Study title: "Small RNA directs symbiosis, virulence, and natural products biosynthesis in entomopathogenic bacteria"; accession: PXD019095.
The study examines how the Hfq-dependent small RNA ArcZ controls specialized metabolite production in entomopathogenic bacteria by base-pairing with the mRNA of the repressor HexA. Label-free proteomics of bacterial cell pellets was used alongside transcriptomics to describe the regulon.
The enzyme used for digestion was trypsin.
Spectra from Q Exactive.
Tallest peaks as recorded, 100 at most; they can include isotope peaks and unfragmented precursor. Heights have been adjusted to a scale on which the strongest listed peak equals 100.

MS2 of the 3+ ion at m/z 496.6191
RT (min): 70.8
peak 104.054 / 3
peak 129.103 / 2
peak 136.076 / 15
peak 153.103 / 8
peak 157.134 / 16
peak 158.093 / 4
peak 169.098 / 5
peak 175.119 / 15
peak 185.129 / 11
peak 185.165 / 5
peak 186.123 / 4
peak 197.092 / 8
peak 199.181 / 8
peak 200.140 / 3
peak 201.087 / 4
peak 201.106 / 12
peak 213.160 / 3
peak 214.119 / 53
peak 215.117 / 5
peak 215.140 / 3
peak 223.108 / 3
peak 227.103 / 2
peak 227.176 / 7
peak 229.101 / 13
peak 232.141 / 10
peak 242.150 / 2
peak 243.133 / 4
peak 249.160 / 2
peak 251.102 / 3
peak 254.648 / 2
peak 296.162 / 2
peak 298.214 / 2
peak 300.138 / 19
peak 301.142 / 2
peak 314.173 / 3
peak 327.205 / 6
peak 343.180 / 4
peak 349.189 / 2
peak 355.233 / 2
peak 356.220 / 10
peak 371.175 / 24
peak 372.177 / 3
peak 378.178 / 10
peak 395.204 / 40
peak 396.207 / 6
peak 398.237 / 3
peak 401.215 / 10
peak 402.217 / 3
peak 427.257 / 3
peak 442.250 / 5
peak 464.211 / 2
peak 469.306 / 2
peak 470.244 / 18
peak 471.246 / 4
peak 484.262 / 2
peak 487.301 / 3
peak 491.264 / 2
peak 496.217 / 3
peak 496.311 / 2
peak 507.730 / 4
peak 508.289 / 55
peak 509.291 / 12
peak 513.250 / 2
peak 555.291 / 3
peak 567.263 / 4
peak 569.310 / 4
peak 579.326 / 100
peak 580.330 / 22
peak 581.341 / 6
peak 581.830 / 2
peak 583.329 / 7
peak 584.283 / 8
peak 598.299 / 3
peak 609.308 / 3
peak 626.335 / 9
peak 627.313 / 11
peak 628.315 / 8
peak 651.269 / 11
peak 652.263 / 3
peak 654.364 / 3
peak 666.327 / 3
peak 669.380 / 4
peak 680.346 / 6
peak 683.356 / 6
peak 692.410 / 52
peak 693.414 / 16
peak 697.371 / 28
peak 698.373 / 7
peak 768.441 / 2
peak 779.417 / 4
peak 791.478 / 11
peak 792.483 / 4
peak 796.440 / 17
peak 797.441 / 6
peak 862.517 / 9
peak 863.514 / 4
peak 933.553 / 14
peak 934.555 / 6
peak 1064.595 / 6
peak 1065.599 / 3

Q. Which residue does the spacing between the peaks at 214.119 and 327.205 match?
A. A difference of 113.086 is observed; it matches leucine or isoleucine (L/I), residue mass 113.084.

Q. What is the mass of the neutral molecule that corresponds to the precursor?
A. Evaluating 3 × (m/z − 1.00728) gives 1486.835 Da.

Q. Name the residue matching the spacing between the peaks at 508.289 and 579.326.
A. The spacing comes out at 71.037. That corresponds to alanine (A), residue mass 71.037.

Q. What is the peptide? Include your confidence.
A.
- VNIPMAAVIAIYGR, probability 99%

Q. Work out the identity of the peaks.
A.
  175.119 y1
  232.141 y2
  395.204 y3
  508.289 y4
  254.648 y4^2+
  579.326 y5
  692.410 y6
  791.478 y7
  862.517 y8
  933.553 y9
  1064.595 y10
  214.119 b2
  327.205 b3
  626.335 b6
  697.371 b7
  796.440 b8
  158.093 y1-NH3
  215.117 y2-NH3
  378.178 y3-NH3
  491.264 y4-NH3
  197.092 b2-NH3
  609.308 b6-NH3
  680.346 b7-NH3
  779.417 b8-NH3
  186.123 a2
  669.380 a7
  768.441 a8
  157.134 internal IA-CO
  185.129 internal IA
  185.165 internal VI-CO
  201.106 internal PM-CO
  213.160 internal VI
  229.101 internal PM
  242.150 internal AAV
  298.214 internal IAI
  300.138 internal PMA
  355.233 internal AAVI
  371.175 internal PMAA
  470.244 internal PMAAV
  583.329 internal PMAAVI
  104.054 Imm-M
  136.076 Imm-Y
  301.142 internal PMA iso1
  372.177 internal PMAA iso1
  396.207 y3 iso1
  471.246 internal PMAAV iso1
  509.291 y4 iso1
  580.330 y5 iso1
  581.341 y5 iso2
  693.414 y6 iso1
  698.373 b7 iso1
  792.483 y7 iso1
  797.441 b8 iso1
  863.514 y8 iso1
  934.555 y9 iso1
  1065.599 y10 iso1